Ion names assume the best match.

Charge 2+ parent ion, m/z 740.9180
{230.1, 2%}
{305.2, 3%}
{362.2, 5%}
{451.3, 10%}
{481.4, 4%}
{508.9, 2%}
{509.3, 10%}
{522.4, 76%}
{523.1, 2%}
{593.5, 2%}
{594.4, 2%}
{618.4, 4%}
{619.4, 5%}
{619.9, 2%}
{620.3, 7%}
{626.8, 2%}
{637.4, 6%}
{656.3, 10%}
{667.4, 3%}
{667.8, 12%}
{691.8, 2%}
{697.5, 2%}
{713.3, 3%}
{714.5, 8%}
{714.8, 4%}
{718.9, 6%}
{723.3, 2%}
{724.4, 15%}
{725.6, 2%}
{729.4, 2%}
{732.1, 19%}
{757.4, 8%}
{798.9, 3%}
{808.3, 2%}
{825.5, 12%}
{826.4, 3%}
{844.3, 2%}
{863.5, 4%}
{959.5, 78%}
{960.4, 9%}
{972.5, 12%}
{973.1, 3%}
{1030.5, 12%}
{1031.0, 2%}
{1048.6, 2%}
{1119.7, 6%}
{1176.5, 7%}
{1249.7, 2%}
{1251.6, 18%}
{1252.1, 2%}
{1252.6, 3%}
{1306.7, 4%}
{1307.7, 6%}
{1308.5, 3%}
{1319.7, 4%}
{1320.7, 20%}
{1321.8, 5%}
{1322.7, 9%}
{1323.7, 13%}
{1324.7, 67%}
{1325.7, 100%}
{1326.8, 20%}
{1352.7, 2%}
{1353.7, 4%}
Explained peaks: 451.3 [y1 +K[TMTpro]], 522.4 [y2 +A], 637.4 [y3 +D], 724.4 [y4 +S], 825.5 [y5 +T], 972.5 [y6 +F], 1119.7 [y7 +F], 362.2 [b1 +[TMTpro]-G], 509.3 [b2 +F], 656.3 [b3 +F], 757.4 [b4 +T], 959.5 [b6 +SD], 1030.5 [b7 +A], 619.4 [y3-H2O], 620.3 [y3-NH3], 481.4 [a2], 732.1 [precursor-H2O++], 960.4 [b6 isotope]
Hits:
  [TMTpro]-GFFTSDAK[TMTpro] [99%]
Matched intensity: 44%; Bond coverage: 7 of 7; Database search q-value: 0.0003; Protein match: Cytochrome (KY5_7053c, A0A291QK38); Residues: 749-756; Organism: Streptomyces formicae

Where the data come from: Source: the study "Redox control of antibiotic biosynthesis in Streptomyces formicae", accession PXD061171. Derived from Streptomyces formicae. Conditions of this sample: material: whole-cell biomass; medium: SFM agar; time: 5 days growth. Protein digestion was performed with trypsin. Acquired on Orbitrap Eclipse with CID. Fragment masses are of low resolution, good to about 0.5 m/z.